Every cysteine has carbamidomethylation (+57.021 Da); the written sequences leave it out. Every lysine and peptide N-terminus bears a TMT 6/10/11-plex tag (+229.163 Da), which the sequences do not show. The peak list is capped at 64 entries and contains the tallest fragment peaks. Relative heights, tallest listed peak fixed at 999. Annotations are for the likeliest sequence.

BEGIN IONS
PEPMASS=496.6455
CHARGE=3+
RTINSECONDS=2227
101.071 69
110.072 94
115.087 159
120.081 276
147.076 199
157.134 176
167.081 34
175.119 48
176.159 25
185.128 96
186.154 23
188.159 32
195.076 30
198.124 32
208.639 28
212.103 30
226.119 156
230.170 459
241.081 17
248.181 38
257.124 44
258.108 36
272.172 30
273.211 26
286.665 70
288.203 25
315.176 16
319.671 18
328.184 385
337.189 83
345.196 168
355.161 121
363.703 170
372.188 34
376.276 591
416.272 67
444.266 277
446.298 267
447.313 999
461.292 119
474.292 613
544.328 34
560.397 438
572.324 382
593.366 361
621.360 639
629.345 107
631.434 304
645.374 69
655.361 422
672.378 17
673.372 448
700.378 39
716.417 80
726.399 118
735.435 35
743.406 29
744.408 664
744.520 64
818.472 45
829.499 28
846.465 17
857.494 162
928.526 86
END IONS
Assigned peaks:
m/z 447.313: y2
m/z 744.408: b5
m/z 376.276: y1
m/z 230.170: tag ion
m/z 673.372: b4
m/z 560.397: y3
m/z 655.361: b4-18
m/z 572.324: b3
m/z 631.434: y4
m/z 444.266: b2
m/z 157.134: internal AL-28
m/z 345.196: b1
m/z 857.494: b6
m/z 726.399: b5-18
m/z 185.128: internal AL
m/z 928.526: b7
m/z 716.417: a5
m/z 101.071: imm Q
m/z 645.374: a4
m/z 416.272: a2
m/z 744.520: y5
m/z 544.328: a3
m/z 829.499: a6
Proposed peptides:
1. DVQTALALAK, probability 99%
Modified residues: only the fixed ones | Chemical formula: C61[13C]8H120N14[15N]2O19 | Theoretical neutral mass: 1486.9125 Da | Explained intensity: 58% | Species: Homo sapiens | Measured neutral mass: 1486.915 Da | Stretches of unproven order: none

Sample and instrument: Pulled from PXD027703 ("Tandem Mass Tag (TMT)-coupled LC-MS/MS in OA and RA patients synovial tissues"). The sample is from Homo sapiens. Sample details: run type: fraction series; material: synovial tissue; mixed groups: rheumatoid arthritis pools and osteoarthritis pools; extract: high pH reversed-phase peptide fraction. The proteins underwent trypsin digestion. The peptide ions were fragmented by HCD; the mass spectrometer was Q Exactive.